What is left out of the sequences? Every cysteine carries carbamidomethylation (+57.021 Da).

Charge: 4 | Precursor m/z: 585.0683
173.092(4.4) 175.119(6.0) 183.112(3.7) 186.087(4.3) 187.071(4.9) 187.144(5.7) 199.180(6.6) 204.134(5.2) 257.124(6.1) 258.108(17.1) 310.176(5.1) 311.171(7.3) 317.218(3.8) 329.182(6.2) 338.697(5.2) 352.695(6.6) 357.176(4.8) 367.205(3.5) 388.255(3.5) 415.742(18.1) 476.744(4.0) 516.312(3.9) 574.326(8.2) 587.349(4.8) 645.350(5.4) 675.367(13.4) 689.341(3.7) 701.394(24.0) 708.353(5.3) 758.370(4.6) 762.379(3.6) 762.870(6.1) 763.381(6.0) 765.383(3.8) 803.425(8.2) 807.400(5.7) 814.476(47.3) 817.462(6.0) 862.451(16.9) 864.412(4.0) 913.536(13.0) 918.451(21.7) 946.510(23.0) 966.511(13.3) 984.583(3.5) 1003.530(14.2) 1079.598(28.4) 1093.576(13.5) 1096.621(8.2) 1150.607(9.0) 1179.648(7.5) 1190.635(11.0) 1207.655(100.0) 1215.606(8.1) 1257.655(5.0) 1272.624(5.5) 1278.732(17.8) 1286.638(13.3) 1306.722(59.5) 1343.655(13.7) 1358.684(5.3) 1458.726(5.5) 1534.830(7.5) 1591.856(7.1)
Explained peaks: 173.092 [int(AT)] | 187.071 [int(GE)] | 204.134 [y2] | 258.108 [int(GEA)] | 317.218 [y3] | 329.182 [y7-H2O²⁺] | 357.176 [int(IN[+0.9840]GA)] | 388.255 [y4] | 645.350 [b11-NH3²⁺] | 675.367 [y7] | 701.394 [b12-H2O²⁺] | 803.425 [y9] | 918.451 [y10] | 966.511 [b8] | 1079.598 [b9] | 1190.635 [b10-NH3] | 1207.655 [b10] | 1278.732 [a11] | 1306.722 [b11] | 1534.830 [b13] | 1591.856 [b14]
Potential peptides: {"QRPREEVALQVIN[+0.9840]GATGEALGK": "99%"}
Mods: deamidation on N13
Molecular formula: C99H169N31O34
Calculated monoisotopic mass: 2336.2448 Da
Share of listed intensity explained: 50%
Backbone bonds with an ion: 11 of 21
Precursor neutral mass: 2336.244 Da
Residues whose order the peaks leave open: Q1-A8, T16-E18, G21-K22

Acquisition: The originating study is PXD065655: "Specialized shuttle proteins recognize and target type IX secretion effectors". organism=Flavobacterium johnsoniae. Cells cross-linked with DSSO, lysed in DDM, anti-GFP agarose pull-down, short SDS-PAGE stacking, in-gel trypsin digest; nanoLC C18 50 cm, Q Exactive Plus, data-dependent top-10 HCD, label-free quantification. Sample conditions: strain: CJ1827 (streptomycin-resistant derivative of ATCC 17061); material: cell lysate; medium: Casitone Yeast Extract (CYE); extract: anti-GFP co-immunoprecipitation after DSSO cross-linking. The proteins had been digested by trypsin. Run on Q Exactive Plus. Fragment peaks have been charge-reduced to 1+ wherever their charge could be determined.